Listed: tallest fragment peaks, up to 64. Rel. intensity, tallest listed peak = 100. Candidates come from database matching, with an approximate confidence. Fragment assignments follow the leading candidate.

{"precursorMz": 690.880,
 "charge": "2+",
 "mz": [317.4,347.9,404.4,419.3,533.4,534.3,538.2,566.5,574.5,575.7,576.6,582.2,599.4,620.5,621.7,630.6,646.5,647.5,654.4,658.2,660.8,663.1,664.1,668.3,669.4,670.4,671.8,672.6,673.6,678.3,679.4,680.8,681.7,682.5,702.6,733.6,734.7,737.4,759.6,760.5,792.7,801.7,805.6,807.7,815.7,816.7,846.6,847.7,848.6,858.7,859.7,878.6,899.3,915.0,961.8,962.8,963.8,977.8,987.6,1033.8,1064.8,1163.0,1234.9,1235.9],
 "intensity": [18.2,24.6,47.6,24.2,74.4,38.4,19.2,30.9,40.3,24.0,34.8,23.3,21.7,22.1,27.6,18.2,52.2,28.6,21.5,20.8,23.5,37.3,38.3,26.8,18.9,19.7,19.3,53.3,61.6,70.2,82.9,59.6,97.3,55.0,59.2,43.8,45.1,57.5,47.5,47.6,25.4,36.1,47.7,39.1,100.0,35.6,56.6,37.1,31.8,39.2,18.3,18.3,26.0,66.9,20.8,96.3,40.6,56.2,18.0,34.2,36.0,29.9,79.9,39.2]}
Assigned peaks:
y8: 815.7
y9: 962.8
b6: 679.4
b12: 1234.9
y7: 702.6
b9: 977.8
y4: 404.4
y9 13C: 963.8
y6: 574.5
b12 13C: 1235.9
b7: 807.7
b10: 1064.8
y8 13C: 816.7
y10: 1033.8
b5: 566.5
y11: 1163.0
b4: 419.3
y11²⁺: 582.2
b8: 878.6
y3: 317.4
Ranked matches:
* FAEAFIQAVSGLK, probability 99%
Formula: C65H101N15O18 | Bonds covered: 10 of 12 | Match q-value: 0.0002 | Stretches of unproven order: F1-A2, G11-L12

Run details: The sample comes from Selaginella moellendorffii. Protease for the digest: trypsin. The instrument in this experiment was Orbitrap Fusion Lumos. Fragment masses are of low resolution, good to about 0.5 m/z.